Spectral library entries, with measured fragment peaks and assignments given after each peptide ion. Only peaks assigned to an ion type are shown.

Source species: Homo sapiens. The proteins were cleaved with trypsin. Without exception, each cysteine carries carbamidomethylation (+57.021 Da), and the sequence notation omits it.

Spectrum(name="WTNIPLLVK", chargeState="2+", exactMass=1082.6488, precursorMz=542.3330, peak_list=[(246.18,0.046,"y2"),(260.14,0.130,"a2"),(288.13,0.052,"b2"),(324.23,0.411,"int. IPL"),(359.27,0.134,"y3"),(384.17,0.079,"b3-H2O"),(385.15,0.132,"b3-NH3"),(423.30,0.176,"int. PLLV"),(472.35,0.058,"y4"),(498.24,0.173,"b4-NH3"),(515.27,0.031,"b4"),(533.82,0.090,"precursor-NH3^2+"),(569.40,1.000,"y5"),(682.49,0.201,"y6"),(708.36,0.040,"b6-NH3"),(779.50,0.080,"y7-NH3"),(796.53,0.468,"y7"),(897.58,0.504,"y8")])
Chance of being right: 0.99